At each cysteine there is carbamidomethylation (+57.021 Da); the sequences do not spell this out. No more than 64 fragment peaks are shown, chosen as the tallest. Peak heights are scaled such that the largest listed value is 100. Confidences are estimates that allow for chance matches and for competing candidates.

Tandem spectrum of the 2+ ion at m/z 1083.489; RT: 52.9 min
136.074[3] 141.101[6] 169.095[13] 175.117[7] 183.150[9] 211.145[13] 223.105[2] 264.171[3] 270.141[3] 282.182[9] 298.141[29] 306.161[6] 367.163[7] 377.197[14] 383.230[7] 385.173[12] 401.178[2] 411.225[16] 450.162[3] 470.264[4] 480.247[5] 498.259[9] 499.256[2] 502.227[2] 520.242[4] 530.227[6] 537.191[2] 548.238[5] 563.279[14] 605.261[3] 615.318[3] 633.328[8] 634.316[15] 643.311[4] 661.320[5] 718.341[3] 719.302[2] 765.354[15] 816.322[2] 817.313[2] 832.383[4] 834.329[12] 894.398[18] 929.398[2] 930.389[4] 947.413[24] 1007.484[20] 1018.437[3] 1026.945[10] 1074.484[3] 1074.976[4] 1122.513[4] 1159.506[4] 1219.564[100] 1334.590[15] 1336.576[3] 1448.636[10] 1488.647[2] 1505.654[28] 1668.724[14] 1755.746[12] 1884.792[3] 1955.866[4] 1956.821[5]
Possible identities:
#1 LPAESYGNDPDIEMAWAMR | 0.99
Calculated mass: 2164.9558 Da | Bonds covered: 18 of 18 | Neutral mass: 2164.963 Da | Order not fixed by the main ion series: none
Assignments: 136.074 is immonium Y, 175.117 is y1, 183.150 is a2, 211.145 is b2, 264.171 is b3-H2O, 282.182 is b3, 298.141 is int(PAE), 306.161 is y2, 377.197 is y3, 383.230 is a4, 385.173 is int(PAES), 411.225 is b4, 450.162 is int(YGND), 470.264 is a5, 480.247 is b5-H2O, 498.259 is b5, 548.238 is int(PAESY), 563.279 is y4, 605.261 is int(PAESYG), 633.328 is a6, 634.316 is y5, 643.311 is b6-H2O, 661.320 is b6, 718.341 is b7, 765.354 is y6, 832.383 is b8, 894.398 is y7, 929.398 is b9-H2O, 930.389 is b9-NH3, 947.413 is b9, 1007.484 is y8, 1018.437 is y18-NH3++, 1026.945 is y18++, 1074.484 is p-H2O++, 1074.976 is p-NH3++, 1122.513 is y9, 1219.564 is y10, 1334.590 is y11, 1448.636 is y12, 1505.654 is y13, 1668.724 is y14, 1755.746 is y15, 1884.792 is y16

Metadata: The material is from Homo sapiens. Fragmented using HCD.